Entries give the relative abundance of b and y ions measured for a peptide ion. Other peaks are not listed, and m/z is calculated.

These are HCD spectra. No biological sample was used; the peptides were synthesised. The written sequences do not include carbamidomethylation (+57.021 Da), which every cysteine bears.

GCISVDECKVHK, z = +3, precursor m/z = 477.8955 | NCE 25
Mz = 147.113 h = 3 id = y1
Mz = 218.059 h = 38 id = b2
Mz = 284.172 h = 2 id = y2
Mz = 331.143 h = 4 id = b3
Mz = 400.708 h = 2 id = y6^2
Mz = 458.221 h = 6 id = y7^2
Mz = 507.755 h = 10 id = y8^2
Mz = 551.271 h = 81 id = y9^2
Mz = 607.814 h = 100 id = y10^2
Mz = 671.366 h = 2 id = y5
Mz = 800.408 h = 2 id = y6
Mz = 915.435 h = 5 id = y7
Mz = 1014.504 h = 1 id = y8

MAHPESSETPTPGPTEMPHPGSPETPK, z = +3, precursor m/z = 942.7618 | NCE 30
Mz = 147.113 h = 4 id = y1
Mz = 244.166 h = 44 id = y2
Mz = 340.144 h = 89 id = b3
Mz = 345.213 h = 14 id = y3
Mz = 475.241 h = 5 id = y9^2
Mz = 523.767 h = 10 id = y10^2
Mz = 566.239 h = 11 id = b5
Mz = 571.309 h = 16 id = y5
Mz = 653.271 h = 3 id = b6
Mz = 715.362 h = 6 id = y7
Mz = 752.859 h = 13 id = y14^2
Mz = 781.369 h = 4 id = y15^2
Mz = 812.415 h = 98 id = y8
Mz = 829.896 h = 100 id = y16^2
Mz = 869.346 h = 22 id = b8
Mz = 928.946 h = 17 id = y18^2
Mz = 949.474 h = 13 id = y9
Mz = 970.393 h = 50 id = b9
Mz = 979.470 h = 5 id = y19^2
Mz = 1046.526 h = 60 id = y10
Mz = 1168.494 h = 48 id = b11
Mz = 1177.567 h = 17 id = y11
Mz = 1244.071 h = 37 id = y24^2
Mz = 1292.060 h = 5 id = b25^2
Mz = 1306.610 h = 4 id = y12
Mz = 1322.568 h = 6 id = b13
Mz = 1504.710 h = 9 id = y14
Mz = 1561.732 h = 5 id = y15
Mz = 1658.784 h = 19 id = y16

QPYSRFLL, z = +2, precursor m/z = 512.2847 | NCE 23
Mz = 132.102 h = 100 id = y1
Mz = 245.186 h = 29 id = y2
Mz = 392.254 h = 5 id = y3
Mz = 399.729 h = 26 id = y6^2
Mz = 446.737 h = 16 id = b7^2
Mz = 448.255 h = 14 id = y7^2
Mz = 548.355 h = 22 id = y4
Mz = 635.388 h = 64 id = y5
Mz = 798.451 h = 64 id = y6
Mz = 895.504 h = 3 id = y7

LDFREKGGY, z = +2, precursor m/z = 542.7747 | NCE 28
Mz = 182.081 h = 8 id = y1
Mz = 229.118 h = 4 id = b2
Mz = 239.103 h = 4 id = y2
Mz = 296.124 h = 3 id = y3
Mz = 395.216 h = 1 id = b6^2
Mz = 423.727 h = 4 id = b7^2
Mz = 424.219 h = 3 id = y4
Mz = 428.719 h = 100 id = y7^2
Mz = 452.238 h = 8 id = b8^2
Mz = 486.233 h = 9 id = y8^2
Mz = 532.288 h = 1 id = b4
Mz = 553.262 h = 1 id = y5
Mz = 661.330 h = 2 id = b5
Mz = 709.363 h = 1 id = y6
Mz = 789.425 h = 7 id = b6
Mz = 846.447 h = 2 id = b7
Mz = 856.431 h = 5 id = y7
Mz = 903.468 h = 2 id = b8
Mz = 971.458 h = 6 id = y8

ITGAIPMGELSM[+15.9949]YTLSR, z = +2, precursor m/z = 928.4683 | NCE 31
Mz = 175.119 h = 4 id = y1
Mz = 215.139 h = 10 id = b2
Mz = 262.151 h = 3 id = y2
Mz = 272.160 h = 15 id = b3
Mz = 343.198 h = 88 id = b4
Mz = 375.235 h = 2 id = y3
Mz = 456.282 h = 10 id = b5
Mz = 476.283 h = 4 id = y4
Mz = 639.346 h = 5 id = y5
Mz = 652.305 h = 1 id = y11^2
Mz = 700.831 h = 42 id = y12^2
Mz = 757.373 h = 4 id = y13^2
Mz = 786.381 h = 4 id = y6
Mz = 873.413 h = 11 id = y7
Mz = 986.498 h = 7 id = y8
Mz = 1115.540 h = 1 id = y9
Mz = 1172.562 h = 15 id = y10
Mz = 1303.602 h = 7 id = y11
Mz = 1400.655 h = 100 id = y12
Mz = 1513.739 h = 3 id = y13

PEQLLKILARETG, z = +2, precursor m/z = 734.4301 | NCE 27
Mz = 355.161 h = 75 id = b3
Mz = 468.245 h = 75 id = b4
Mz = 533.268 h = 25 id = y5
Mz = 581.329 h = 50 id = b5
Mz = 621.382 h = 75 id = y11^2
Mz = 646.352 h = 75 id = y6
Mz = 685.904 h = 25 id = y12^2
Mz = 696.914 h = 25 id = b12^2
Mz = 759.436 h = 100 id = y7
Mz = 887.531 h = 100 id = y8
Mz = 1000.615 h = 75 id = y9
Mz = 1113.699 h = 25 id = y10